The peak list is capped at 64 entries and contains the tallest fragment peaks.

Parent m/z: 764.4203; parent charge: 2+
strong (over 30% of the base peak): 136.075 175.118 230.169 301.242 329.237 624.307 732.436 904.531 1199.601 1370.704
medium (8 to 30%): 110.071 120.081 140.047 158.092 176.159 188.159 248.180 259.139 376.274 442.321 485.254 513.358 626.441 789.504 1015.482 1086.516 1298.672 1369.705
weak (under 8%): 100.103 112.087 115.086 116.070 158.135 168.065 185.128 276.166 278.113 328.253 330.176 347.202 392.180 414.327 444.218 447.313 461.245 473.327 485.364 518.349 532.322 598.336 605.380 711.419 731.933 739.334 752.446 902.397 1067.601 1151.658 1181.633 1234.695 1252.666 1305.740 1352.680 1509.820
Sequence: (+229.16)-VIALYDYNATR
Assignment confidence: firm
Runners-up: none in contention
Mods: a TMT 6/10/11-plex tag on the N-terminus; Chemical formula: C67[13C]4H111N16[15N]O20; Calculated monoisotopic mass: 1526.8296 Da; Backbone bonds with an ion: 10 of 10; Protein: SH3 domain-containing protein (NEMVEDRAFT_v1g188586, A7SDP5); Species: Nematostella vectensis; Precursor neutral mass: 1526.826 Da; Order not shown by the fragments: none
Annotated peaks:
112.087	Imm-R-NH3
136.075	Imm-Y
158.092	y1-NH3
175.118	y1
185.128	IA internal
230.169	tag ion
259.139	y2-NH3
276.166	y2
278.113	YN internal
301.242	a1
329.237	b1
330.176	y3-NH3
347.202	y3
392.180	LYD internal
414.327	a2
442.321	b2
444.218	y4-NH3
461.245	y4
485.364	a3
513.358	b3
624.307	y5
626.441	b4
739.334	y6
789.504	b5
902.397	y7
904.531	b6
1015.482	y8
1067.601	b7
1086.516	y9
1181.633	b8
1199.601	y10
1252.666	b9

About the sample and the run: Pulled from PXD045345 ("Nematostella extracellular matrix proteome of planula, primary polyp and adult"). The material is from Nematostella vectensis. Sample conditions: material: decellularized mesoglea (extracellular matrix). Protein digestion was performed with trypsin. Run on Q Exactive.